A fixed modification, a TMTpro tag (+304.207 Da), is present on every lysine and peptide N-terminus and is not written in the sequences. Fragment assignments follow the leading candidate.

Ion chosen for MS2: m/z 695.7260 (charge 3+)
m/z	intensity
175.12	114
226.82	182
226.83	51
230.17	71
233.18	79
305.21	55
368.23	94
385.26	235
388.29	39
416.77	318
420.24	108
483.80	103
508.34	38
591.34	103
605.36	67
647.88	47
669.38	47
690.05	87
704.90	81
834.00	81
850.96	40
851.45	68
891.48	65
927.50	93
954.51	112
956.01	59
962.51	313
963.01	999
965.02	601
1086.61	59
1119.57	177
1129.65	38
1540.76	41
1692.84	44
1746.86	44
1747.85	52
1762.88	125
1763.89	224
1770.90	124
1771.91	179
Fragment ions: 175.12 [y1]; 385.26 [y3]; 1119.57 [y9]; 483.80 [b4++]; 591.34 [b6++]; 647.88 [b7++]; 704.90 [b8++]; 850.96 [b10++]; 956.01 [b12++]; 368.23 [y3-NH3]; 690.05 [p-NH3+++]; 605.36 [internal GKD]; 305.21 [whole tag]; 851.45 [b10++ iso1]
Sequence: GGKDTNLNYEPLR, probability 0.99
Modified residues: only the fixed ones
Intensity explained: 24%
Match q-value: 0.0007
From protein: UDP-N-acetylmuramoylalanine--D-glutamate ligase (murD, Q6MIF8)
Taxon: Bdellovibrio bacteriovorus
Termini: one end was not made by the enzyme
Residues whose order the peaks leave open: G1-D4, T5-N6, Y9-E10, P11-L12

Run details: The proteins were cleaved with trypsin. Spectra from Orbitrap Fusion Lumos.